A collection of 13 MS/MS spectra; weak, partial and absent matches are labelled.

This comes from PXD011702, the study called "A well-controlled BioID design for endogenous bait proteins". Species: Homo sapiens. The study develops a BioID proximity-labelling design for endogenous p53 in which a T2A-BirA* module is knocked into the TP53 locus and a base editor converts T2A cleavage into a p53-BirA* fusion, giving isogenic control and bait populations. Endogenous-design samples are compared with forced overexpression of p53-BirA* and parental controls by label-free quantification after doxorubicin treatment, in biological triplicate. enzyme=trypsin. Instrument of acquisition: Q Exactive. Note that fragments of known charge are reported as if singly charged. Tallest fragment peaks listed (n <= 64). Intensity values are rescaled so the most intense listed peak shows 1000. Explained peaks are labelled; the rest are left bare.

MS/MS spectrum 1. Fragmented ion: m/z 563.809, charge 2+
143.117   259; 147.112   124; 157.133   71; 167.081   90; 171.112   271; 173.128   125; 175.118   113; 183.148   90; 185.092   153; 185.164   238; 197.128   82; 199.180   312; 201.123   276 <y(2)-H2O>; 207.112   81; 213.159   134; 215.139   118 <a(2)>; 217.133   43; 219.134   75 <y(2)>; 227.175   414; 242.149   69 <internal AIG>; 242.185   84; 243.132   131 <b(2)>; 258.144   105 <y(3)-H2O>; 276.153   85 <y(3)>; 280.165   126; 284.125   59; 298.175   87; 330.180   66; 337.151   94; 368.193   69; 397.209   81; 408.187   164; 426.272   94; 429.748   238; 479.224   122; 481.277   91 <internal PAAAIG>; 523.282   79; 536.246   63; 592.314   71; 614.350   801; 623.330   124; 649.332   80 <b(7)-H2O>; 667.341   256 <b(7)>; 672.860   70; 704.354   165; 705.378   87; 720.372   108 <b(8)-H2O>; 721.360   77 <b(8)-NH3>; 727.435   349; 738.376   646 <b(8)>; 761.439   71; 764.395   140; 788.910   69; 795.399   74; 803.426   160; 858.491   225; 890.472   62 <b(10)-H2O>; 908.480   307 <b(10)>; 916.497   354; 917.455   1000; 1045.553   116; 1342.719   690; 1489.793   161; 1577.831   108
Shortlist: {"LEQGPAAAIGLS": "highly likely, 90%"}
Modifications: none | Monoisotopic mass: 1125.6030 Da | Intensity explained: 22%

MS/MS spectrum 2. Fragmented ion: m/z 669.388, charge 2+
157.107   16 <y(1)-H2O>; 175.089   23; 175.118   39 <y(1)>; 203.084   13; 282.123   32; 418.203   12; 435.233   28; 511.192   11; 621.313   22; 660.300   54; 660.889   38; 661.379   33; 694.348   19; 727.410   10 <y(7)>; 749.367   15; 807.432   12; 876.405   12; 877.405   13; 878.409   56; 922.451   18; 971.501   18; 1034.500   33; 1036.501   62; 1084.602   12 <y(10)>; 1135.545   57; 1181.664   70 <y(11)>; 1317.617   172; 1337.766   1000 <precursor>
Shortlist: {"RPPFIPEGVVAR": "highly likely, 90%"}
Modifications: none | Monoisotopic mass: 1336.7616 Da | Intensity explained: 60%

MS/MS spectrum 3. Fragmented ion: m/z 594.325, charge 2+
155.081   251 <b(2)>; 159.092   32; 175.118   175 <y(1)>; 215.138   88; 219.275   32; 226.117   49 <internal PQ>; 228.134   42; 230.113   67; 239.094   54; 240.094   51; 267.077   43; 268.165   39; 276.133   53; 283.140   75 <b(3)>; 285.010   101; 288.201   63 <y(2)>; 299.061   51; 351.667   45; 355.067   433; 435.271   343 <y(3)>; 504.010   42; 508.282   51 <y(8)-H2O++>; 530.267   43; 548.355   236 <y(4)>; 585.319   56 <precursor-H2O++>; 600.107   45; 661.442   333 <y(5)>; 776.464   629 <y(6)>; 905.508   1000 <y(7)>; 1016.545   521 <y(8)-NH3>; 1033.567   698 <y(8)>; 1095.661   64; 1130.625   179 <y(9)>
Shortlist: {"GPQEDLLFLR": "almost certain, 99%"}
Modifications: none | Monoisotopic mass: 1186.6346 Da | Intensity explained: 78%

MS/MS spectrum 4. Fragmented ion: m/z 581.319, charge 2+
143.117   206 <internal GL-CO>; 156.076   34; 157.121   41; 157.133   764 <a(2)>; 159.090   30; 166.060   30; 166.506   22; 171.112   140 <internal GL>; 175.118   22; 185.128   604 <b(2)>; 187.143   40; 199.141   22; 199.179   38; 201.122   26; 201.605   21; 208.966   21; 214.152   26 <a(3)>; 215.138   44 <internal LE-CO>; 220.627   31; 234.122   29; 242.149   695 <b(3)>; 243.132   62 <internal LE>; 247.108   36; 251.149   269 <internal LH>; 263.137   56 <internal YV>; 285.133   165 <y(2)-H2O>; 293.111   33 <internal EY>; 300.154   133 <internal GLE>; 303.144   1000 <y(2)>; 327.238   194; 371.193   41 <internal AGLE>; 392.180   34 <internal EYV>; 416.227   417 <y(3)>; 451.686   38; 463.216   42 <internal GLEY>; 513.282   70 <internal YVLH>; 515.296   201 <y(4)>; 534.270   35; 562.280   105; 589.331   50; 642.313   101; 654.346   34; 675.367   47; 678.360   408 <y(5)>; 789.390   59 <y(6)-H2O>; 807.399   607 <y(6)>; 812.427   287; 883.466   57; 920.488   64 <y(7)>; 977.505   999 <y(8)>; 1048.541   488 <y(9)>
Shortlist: {"LAGLEYVLHF": "almost certain, 99%"}
Modifications: none | Monoisotopic mass: 1160.6230 Da | Intensity explained: 85%

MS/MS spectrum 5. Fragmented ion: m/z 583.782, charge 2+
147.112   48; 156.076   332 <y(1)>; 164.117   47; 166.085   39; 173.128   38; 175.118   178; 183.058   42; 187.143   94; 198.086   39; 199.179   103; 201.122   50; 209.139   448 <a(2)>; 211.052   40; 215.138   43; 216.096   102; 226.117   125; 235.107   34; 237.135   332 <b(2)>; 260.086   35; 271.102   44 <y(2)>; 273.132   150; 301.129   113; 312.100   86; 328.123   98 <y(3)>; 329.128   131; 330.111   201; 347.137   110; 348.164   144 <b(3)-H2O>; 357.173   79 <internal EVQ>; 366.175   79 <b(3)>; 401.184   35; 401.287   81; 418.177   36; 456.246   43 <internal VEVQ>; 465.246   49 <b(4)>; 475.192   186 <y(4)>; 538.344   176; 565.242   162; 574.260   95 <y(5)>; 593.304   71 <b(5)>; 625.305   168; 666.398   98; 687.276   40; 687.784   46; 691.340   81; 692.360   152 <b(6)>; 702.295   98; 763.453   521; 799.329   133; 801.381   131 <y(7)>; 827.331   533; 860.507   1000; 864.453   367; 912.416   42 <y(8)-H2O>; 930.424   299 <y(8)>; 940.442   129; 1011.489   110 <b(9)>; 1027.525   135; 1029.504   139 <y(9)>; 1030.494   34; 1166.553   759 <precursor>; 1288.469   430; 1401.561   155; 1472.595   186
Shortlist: {"HVEVQVFGDH": "almost certain, 99%"}
Modifications: none | Monoisotopic mass: 1165.5516 Da | Intensity explained: 36%

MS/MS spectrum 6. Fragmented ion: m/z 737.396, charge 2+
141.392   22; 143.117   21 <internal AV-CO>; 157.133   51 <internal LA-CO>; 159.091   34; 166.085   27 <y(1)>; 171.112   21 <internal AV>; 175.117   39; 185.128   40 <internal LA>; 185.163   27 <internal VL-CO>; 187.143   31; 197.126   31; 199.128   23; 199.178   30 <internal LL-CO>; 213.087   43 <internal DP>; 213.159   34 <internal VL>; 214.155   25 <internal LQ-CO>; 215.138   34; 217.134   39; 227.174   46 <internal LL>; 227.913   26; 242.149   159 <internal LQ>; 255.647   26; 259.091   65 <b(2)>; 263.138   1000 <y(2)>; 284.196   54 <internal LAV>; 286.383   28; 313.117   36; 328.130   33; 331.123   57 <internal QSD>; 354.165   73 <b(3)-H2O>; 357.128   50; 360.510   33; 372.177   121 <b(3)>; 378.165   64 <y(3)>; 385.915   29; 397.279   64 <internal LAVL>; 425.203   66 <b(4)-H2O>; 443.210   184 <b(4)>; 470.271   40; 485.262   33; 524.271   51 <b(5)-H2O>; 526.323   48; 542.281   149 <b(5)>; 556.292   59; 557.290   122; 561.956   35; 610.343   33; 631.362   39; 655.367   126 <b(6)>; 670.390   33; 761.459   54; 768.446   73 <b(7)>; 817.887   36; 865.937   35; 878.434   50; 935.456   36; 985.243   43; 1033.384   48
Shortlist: {"EELAVLLLQSDPF": "almost certain, 99%"}
Modifications: none | Monoisotopic mass: 1472.7763 Da | Intensity explained: 68%

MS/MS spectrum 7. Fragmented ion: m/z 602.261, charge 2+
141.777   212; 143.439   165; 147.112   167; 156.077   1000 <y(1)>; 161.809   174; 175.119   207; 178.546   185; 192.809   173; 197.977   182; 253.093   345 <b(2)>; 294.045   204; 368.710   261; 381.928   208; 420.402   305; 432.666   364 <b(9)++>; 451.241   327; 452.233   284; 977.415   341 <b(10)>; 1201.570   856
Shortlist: {"HDGASSDGHLAH": "more likely than not, 80%", "other": "less likely, 20%"}

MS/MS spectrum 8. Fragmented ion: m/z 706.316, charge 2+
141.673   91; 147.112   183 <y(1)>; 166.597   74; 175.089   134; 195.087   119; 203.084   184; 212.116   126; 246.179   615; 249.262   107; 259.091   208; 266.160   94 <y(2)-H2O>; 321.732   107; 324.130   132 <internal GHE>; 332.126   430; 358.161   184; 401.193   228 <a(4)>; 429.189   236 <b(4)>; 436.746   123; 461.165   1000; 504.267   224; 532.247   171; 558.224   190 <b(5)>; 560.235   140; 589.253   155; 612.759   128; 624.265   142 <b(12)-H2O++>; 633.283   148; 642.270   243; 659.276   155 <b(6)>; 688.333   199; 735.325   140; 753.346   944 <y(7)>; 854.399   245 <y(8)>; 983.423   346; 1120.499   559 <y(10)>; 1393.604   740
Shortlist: {"FSGHETPGEGEHK": "highly likely, 90%"}
Modifications: none | Monoisotopic mass: 1410.6164 Da | Intensity explained: 34%

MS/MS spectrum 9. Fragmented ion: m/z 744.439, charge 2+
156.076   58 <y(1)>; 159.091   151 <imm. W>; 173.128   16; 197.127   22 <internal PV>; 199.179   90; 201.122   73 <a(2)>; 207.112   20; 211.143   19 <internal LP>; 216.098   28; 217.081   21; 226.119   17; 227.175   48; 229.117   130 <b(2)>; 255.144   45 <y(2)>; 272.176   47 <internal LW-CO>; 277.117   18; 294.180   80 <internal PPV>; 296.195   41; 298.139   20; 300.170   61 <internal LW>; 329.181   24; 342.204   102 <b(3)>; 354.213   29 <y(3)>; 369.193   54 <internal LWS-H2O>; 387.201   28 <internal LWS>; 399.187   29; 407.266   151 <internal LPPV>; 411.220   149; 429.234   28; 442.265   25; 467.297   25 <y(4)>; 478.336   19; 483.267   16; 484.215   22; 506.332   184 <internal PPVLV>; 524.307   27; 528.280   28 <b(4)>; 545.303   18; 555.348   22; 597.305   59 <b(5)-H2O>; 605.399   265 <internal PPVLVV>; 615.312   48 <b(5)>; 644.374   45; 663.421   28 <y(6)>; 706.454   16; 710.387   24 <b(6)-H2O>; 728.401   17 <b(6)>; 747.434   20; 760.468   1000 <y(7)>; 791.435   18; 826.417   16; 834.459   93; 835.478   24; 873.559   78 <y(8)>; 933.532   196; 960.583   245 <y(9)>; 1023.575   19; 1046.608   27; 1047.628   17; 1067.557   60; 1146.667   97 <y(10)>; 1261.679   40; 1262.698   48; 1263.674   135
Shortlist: {"LDLWSLPPVLVVH": "highly likely, 90%"}
Modifications: none | Monoisotopic mass: 1486.8548 Da | Intensity explained: 68%

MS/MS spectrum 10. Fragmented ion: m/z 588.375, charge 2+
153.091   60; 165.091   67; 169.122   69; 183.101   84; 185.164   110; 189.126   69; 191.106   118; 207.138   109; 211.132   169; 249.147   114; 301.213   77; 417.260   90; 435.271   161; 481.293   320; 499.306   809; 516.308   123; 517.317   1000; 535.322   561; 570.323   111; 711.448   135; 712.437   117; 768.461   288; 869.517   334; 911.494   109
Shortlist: no peptide assigned

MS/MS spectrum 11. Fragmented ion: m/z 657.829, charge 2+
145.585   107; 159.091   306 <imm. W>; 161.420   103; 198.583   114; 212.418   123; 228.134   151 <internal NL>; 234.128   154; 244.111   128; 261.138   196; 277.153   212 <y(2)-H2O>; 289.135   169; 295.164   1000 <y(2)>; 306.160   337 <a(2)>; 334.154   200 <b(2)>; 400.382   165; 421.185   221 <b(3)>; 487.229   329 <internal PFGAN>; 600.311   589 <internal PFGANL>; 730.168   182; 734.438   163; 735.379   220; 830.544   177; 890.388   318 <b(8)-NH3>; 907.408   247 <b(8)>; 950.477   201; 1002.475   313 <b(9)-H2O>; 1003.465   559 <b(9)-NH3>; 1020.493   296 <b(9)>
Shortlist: {"WFSPFGANLYL": "more likely than not, 80%", "other": "less likely, 20%"}

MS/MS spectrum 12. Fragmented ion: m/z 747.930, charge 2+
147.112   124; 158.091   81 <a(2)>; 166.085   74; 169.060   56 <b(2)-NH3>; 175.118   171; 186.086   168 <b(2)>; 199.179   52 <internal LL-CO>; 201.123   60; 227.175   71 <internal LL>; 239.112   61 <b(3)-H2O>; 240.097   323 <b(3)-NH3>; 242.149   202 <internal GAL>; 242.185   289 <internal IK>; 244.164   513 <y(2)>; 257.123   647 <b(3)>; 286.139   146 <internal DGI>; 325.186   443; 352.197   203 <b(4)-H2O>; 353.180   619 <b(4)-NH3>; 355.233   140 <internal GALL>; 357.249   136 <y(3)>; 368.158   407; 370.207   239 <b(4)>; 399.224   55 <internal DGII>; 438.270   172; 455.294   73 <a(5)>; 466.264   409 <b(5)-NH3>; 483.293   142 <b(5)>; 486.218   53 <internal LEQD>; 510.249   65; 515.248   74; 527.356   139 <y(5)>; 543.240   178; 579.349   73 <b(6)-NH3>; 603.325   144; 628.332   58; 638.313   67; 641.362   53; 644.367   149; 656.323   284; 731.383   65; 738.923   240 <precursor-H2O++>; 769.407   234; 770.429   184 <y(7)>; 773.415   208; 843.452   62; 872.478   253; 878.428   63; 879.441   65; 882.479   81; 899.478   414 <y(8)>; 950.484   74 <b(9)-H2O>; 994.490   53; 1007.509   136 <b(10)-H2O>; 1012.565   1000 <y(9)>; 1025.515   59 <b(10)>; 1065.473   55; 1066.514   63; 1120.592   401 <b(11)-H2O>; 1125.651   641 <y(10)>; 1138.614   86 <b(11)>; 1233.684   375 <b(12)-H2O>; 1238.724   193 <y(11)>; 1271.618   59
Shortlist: {"QGALLLEQDGIIKP": "almost certain, 99%"}
Modifications: none | Monoisotopic mass: 1493.8453 Da | Intensity explained: 70%

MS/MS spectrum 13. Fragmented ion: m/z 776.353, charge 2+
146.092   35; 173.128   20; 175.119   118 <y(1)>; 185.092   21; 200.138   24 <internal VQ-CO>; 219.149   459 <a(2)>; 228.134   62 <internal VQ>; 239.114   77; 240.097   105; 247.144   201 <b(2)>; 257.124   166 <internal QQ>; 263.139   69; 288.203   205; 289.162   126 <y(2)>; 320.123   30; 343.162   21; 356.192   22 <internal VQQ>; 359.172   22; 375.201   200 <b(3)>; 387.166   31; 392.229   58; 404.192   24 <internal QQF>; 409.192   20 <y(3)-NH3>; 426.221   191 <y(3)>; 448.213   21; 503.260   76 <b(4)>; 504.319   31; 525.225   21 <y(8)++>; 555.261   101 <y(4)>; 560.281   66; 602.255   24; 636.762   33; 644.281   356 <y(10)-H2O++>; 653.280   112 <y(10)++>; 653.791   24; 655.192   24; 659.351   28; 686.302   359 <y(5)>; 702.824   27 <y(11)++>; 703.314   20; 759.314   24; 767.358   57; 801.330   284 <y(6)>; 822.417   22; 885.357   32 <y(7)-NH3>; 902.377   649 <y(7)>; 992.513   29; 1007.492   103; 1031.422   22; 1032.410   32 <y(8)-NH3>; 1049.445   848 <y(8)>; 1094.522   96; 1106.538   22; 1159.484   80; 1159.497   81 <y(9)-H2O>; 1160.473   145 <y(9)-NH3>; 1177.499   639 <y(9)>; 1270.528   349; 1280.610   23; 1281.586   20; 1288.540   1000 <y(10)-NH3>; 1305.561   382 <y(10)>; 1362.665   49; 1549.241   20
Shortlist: {"FVQQFTDMEHNR": "almost certain, 99%"}
Modifications: none | Monoisotopic mass: 1550.6936 Da | Intensity explained: 78%